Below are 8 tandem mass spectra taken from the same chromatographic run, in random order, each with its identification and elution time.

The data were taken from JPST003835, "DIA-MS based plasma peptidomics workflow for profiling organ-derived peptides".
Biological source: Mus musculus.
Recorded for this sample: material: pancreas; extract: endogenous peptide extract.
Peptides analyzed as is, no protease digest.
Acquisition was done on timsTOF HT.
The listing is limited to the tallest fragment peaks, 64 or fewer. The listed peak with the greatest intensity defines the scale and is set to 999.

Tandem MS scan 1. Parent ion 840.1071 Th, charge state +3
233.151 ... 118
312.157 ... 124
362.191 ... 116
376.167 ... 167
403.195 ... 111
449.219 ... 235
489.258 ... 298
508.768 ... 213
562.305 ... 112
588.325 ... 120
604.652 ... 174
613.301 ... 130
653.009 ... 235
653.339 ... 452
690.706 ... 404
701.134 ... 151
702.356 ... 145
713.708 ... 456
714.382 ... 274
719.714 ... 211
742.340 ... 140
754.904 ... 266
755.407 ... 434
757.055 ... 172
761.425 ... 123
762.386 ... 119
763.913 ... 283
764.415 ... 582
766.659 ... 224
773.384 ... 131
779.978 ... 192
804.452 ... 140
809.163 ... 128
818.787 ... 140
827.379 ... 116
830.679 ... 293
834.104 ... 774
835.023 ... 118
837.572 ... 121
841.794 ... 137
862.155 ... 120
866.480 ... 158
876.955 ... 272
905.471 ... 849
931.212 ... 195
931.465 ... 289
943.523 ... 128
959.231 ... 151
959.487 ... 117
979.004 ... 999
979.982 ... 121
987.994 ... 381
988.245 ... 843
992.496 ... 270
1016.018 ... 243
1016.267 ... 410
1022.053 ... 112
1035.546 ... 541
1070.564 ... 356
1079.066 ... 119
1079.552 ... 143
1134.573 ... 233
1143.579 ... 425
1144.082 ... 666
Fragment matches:
  233.151 y2
  362.191 y3
  449.219 y4
  562.305 y5
  992.496 y9
  376.167 b3
  489.258 b4
  588.325 b5
  702.356 b6
  714.382 b13++
  763.913 b14++
  876.955 b16++
  905.471 b17++
  979.004 b18++
  1035.546 b19++
  1079.066 b20++
  1143.579 b21++
  754.904 b14-H2O++
  755.407 b14-NH3++
  1070.564 b20-NH3++
  1134.573 b21-H2O++
  834.104 prec-H2O+++
  1144.082 b21++ isotope
Shortlist: {"PMFIVNTNVPRASVPEGFLSELT": 0.99}
RT (min): 51.7

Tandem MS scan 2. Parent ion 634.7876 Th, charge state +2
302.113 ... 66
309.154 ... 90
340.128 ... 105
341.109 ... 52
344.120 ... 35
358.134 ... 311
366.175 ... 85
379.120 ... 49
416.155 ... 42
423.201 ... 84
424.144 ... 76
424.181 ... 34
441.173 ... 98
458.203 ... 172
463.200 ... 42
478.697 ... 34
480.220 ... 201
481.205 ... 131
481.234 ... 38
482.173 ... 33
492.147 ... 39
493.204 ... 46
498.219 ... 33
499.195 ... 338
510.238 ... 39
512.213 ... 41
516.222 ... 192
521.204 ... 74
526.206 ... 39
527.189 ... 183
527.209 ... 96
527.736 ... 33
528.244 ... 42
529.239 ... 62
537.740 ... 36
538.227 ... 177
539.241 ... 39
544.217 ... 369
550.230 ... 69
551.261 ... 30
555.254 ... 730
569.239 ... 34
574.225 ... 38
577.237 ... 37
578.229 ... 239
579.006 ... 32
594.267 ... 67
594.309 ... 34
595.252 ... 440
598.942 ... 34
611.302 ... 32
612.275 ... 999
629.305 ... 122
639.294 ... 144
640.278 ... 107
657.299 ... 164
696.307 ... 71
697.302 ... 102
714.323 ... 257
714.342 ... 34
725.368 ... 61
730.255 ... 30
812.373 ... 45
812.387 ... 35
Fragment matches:
  458.203 y4
  555.254 y5
  612.275 y6
  725.368 y7
  358.134 b3
  544.217 b4
  657.299 b5
  714.323 b6
  344.120 y3-NH3
  441.173 y4-NH3
  538.227 y5-NH3
  595.252 y6-NH3
  340.128 b3-H2O
  341.109 b3-NH3
  526.206 b4-H2O
  527.189 b4-NH3
  639.294 b5-H2O
  640.278 b5-NH3
  696.307 b6-H2O
  697.302 b6-NH3
  516.222 a4
  629.305 a5
  302.113 internal DW
  416.155 internal NDW
  423.201 internal PPNN
  529.239 internal NDWI
Shortlist: {"QNDWIGPPNNN": 0.99}
RT (min): 21.9

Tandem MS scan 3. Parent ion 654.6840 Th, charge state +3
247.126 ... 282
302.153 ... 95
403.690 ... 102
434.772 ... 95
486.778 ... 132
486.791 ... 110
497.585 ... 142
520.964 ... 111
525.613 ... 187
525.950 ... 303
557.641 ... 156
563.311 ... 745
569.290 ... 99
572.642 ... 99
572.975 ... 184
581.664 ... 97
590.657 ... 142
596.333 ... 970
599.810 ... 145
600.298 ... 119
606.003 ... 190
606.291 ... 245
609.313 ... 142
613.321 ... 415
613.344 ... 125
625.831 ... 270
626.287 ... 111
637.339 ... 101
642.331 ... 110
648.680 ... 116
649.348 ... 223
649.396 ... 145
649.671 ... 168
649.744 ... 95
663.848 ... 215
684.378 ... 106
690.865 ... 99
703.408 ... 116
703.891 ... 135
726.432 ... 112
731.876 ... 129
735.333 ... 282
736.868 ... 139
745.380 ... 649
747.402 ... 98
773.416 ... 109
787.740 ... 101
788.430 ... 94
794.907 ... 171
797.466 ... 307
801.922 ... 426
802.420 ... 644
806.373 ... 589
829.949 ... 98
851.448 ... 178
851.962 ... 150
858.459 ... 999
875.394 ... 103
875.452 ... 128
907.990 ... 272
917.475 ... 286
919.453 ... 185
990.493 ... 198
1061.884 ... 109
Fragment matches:
  247.126 y2
  486.778 y8++
  917.475 y16++
  606.291 b5
  735.333 b6
  806.373 b7
  403.690 b7++
  919.453 b8
  990.493 b9
  663.848 b12++
  745.380 b13++
  801.922 b14++
  858.459 b15++
  907.990 b16++
  736.868 b13-NH3++
  648.680 prec-H2O+++
  802.420 b14++ isotope
Shortlist: {"KSNFEEALAAHKYLLVE": 0.99}
RT (min): 31.6

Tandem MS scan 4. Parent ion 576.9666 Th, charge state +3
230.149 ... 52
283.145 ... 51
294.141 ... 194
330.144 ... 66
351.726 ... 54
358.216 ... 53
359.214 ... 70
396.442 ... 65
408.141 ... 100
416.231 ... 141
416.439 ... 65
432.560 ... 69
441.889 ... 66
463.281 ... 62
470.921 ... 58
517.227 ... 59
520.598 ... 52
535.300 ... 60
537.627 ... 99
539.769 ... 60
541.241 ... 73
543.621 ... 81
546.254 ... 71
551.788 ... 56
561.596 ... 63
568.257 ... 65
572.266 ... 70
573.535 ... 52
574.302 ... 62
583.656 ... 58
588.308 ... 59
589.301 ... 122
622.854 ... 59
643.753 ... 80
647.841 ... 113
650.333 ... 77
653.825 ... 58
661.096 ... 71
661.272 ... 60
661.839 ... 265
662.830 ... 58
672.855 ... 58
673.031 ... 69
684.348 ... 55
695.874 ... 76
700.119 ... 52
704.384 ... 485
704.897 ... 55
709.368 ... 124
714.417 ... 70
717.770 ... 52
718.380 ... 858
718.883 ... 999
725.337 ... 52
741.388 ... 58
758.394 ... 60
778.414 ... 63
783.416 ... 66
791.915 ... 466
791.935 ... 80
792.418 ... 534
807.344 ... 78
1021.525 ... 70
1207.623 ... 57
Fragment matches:
  230.149 b2
  416.231 b3
  650.333 b5
  588.308 b10++
  661.839 b11++
  718.380 b12++
  791.915 b13++
  358.216 internal PFI
  718.883 b12++ isotope
  792.418 b13++ isotope
Shortlist: {"TKWFSQGSRPFIFQ": 0.99}
RT (min): 34.1

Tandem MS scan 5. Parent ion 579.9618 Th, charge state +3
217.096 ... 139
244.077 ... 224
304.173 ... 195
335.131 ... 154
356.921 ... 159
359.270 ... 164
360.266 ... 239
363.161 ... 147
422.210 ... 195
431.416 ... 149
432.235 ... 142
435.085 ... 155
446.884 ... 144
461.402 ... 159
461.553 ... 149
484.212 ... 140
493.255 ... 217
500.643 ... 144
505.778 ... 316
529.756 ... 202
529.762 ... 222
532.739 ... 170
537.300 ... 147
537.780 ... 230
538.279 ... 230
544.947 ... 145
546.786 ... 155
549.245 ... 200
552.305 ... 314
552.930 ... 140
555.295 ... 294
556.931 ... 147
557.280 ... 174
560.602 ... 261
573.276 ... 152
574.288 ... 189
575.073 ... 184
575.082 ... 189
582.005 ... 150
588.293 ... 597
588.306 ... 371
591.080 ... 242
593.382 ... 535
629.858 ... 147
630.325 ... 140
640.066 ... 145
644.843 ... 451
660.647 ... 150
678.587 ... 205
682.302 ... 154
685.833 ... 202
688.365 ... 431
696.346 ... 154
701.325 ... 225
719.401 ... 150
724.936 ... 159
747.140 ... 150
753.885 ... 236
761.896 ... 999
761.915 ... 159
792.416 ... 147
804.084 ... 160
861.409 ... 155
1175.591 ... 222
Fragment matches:
  359.270 y3
  593.382 y5
  537.780 y9++
  1175.591 y10
  588.293 y10++
  644.843 y11++
  688.365 y12++
  761.896 y13++
  363.161 b3
  505.778 y9-CH4SO++
  574.288 prec-NH3+++
  538.279 y9++ isotope
Shortlist: {"SQFSLTNGM[+15.9949]YPHKLV": 0.99}
RT (min): 26.5

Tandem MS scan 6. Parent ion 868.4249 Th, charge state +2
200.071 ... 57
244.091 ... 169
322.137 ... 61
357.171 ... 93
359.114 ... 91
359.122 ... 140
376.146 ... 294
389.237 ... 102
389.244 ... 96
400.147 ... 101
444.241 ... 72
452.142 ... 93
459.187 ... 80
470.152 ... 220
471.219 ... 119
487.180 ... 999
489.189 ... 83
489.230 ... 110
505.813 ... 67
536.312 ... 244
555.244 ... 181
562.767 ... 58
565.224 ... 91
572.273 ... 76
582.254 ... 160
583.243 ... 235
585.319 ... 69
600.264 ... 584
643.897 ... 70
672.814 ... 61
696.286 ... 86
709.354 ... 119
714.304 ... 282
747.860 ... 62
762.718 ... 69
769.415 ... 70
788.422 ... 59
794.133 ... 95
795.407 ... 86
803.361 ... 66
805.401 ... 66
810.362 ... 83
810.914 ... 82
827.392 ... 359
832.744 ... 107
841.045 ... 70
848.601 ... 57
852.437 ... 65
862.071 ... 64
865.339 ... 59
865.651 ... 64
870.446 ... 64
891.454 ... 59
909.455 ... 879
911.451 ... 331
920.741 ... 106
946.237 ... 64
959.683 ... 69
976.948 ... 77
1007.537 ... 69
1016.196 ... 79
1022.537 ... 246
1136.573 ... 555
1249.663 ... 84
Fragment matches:
  389.237 y3
  536.312 y4
  852.437 y7
  909.455 y8
  1022.537 y9
  1136.573 y10
  1249.663 y11
  810.914 y14++
  244.091 b2
  359.122 b3
  487.180 b4
  600.264 b5
  714.304 b6
  827.392 b7
  891.454 y8-H2O
  470.152 b4-NH3
  582.254 b5-H2O
  583.243 b5-NH3
  696.286 b6-H2O
  810.362 b7-NH3
  459.187 a4
  572.273 a5
  471.219 internal DQIN
Shortlist: {"DQDQINIGNAMFIEK": 0.99}
RT (min): 35.3

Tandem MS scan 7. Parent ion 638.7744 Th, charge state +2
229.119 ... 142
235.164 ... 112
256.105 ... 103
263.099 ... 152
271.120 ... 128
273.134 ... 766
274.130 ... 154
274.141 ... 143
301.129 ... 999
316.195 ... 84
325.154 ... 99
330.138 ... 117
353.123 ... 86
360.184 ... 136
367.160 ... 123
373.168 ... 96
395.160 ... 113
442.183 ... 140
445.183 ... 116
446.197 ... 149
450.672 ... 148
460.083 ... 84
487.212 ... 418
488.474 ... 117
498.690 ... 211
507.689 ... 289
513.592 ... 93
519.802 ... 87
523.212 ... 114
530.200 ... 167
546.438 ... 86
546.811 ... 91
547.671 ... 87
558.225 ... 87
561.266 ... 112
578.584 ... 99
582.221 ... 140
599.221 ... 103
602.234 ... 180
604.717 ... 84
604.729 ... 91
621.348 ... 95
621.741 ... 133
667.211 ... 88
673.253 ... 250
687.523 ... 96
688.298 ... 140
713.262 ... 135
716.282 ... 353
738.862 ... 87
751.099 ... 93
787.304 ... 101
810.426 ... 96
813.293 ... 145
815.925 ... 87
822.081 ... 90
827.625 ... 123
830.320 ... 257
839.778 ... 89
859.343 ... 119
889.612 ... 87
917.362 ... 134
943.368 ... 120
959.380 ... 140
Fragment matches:
  360.184 y3
  561.266 y5
  301.129 b2
  487.212 b3
  602.234 b4
  716.282 b5
  830.320 b6
  917.362 b7
  229.119 y2-NH3
  959.380 y8-NH3
  813.293 b6-NH3
  273.134 a2
  530.200 internal WDNN
Shortlist: {"NWWDNNSNQV": 0.99}
RT (min): 27.7

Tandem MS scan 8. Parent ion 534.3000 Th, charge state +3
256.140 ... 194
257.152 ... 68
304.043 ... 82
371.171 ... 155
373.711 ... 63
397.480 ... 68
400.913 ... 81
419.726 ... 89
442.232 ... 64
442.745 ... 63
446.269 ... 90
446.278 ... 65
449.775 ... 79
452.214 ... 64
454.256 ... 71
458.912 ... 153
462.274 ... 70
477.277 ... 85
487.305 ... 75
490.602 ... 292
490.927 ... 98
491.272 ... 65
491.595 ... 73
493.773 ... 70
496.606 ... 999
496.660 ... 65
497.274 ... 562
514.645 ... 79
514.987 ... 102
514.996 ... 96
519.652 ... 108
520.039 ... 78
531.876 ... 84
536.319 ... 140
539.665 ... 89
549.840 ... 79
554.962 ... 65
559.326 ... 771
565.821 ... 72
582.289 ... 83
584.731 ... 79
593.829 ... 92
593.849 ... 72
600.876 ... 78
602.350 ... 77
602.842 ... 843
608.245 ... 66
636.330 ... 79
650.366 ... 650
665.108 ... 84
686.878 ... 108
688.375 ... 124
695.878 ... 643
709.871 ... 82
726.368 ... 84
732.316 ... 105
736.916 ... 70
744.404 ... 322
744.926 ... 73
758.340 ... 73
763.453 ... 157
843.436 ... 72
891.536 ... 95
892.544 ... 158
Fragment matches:
  536.319 y4
  650.366 y5
  763.453 y6
  891.536 y7
  446.278 y7++
  559.326 y9++
  602.842 y10++
  695.878 y11++
  744.404 y12++
  496.606 y12+++
  419.726 b7++
  373.711 y6-NH3++
  593.829 y10-H2O++
  686.878 y11-H2O++
  371.171 internal PWS
  442.232 internal SPEK
Shortlist: {"LPWSPEKINTRFL": 0.99}
RT (min): 36.2